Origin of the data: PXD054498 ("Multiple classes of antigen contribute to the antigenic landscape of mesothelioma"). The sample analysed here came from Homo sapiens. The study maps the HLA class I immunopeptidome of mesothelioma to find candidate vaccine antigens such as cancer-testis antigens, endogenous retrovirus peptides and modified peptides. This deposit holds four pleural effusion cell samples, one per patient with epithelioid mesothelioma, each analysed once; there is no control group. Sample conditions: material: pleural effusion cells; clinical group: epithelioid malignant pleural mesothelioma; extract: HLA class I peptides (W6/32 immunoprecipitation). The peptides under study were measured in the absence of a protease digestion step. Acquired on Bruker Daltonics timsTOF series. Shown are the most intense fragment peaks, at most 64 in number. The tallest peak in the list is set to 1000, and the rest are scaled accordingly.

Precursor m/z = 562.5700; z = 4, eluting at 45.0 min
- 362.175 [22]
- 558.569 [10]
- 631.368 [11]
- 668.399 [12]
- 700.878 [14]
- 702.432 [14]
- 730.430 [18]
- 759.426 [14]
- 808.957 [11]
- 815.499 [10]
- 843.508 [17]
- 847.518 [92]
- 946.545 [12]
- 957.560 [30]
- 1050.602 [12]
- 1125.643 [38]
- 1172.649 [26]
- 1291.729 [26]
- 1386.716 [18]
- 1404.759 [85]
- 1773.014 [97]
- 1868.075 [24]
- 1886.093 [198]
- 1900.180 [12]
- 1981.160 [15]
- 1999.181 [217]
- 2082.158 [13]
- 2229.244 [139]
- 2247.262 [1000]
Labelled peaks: 847.518 -> y7, 1404.759 -> y12, 759.426 -> y13 2+, 808.957 -> y14 2+, 1773.014 -> y15, 1886.093 -> y16, 1999.181 -> y17, 362.175 -> b3, 631.368 -> b5, 730.430 -> b6, 843.508 -> b7, 957.560 -> b8, 1172.649 -> b10, 700.878 -> b12 2+, 2082.158 -> b18, 1868.075 -> y16-H2O, 1981.160 -> y17-H2O, 702.432 -> a6, 2247.262 -> precursor
Matches: {"[-17.0265]-QHILRVLNTNIDGRRKIAF": "99%"}
Formula: C100H167N33O26
Calculated mass: 2246.2760 Da
Mass error: -11.2 ppm
Matched intensity: 87%
Bond coverage: 10 of 18
Organism: Homo sapiens
Neutral mass: 2246.251 Da
Residues whose order the peaks leave open: Q1-H2, T9-N10, I11-D12, G13-A18